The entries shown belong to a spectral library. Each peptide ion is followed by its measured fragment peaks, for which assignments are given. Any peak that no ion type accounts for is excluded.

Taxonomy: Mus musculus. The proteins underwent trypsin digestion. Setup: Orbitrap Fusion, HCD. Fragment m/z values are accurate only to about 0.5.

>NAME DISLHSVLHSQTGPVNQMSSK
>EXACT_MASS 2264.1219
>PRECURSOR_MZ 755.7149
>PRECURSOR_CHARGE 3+
# mass/charge|Abundance|Annotation
129.16|590|y1-H2O
201.12|719|a2
229.12|254|b2
298.19|282|b3-H2O
316.22|327|b3
321.23|257|y3
501.80|246|b9 2+
545.44|228|b10 2+
566.37|252|b5
600.50|256|b11-H2O 2+
609.56|254|b11 2+
749.58|535|precursor-H2O 3+
752.52|316|b7
850.61|558|y16 2+
865.50|364|b8
866.56|226|b8 iso1
890.43|411|y8
919.19|1000|y17 2+
947.45|664|y9
948.54|322|y9 iso1
975.64|341|y18 2+
1019.17|617|y19 2+
1048.43|496|y10
1049.55|349|y10 iso1
1263.64|219|y12
Estimated confidence: secure, 99%

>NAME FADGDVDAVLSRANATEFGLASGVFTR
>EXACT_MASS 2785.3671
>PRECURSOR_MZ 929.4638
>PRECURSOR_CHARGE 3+
# mass/charge|Abundance|Annotation
157.10|321|y1-H2O
175.11|191|y1
191.10|231|a2
219.08|180|b2
737.39|312|y7
848.87|220|y16 2+
850.45|294|y8
851.41|193|y8 iso1
892.70|318|y17 2+
907.39|586|y9
908.47|348|y9 iso1
949.37|439|y18 2+
998.75|408|y19 2+
1034.32|425|y20 2+
1054.58|222|y10
1091.86|1000|y21 2+
1141.33|416|y22 2+
1227.28|334|y24 2+
1284.79|641|y12 or y25 2+
Estimated confidence: secure, 99%

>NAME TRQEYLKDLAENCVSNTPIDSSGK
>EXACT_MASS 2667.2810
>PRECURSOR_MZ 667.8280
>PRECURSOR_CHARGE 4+
# mass/charge|Abundance|Annotation
129.13|197|y1-H2O
187.15|139|y2-NH3
352.34|353|y7 2+
378.28|159|y4
493.28|196|y5
515.23|124|b4
522.49|121|b13 3+
574.55|157|b9 2+
610.01|173|b10 2+
656.19|267|b17 3+
663.62|269|precursor-H2O 4+
674.51|316|b11 2+
703.40|1000|y7
704.37|372|y7 iso1
731.53|410|b12 2+
783.03|550|b13 2+
791.42|355|b6
804.51|179|y8
918.47|146|y9
933.11|339|b16 2+
988.51|224|y10-NH3
1005.51|318|y10
1006.53|230|y10 iso1
Estimated confidence: secure, 99%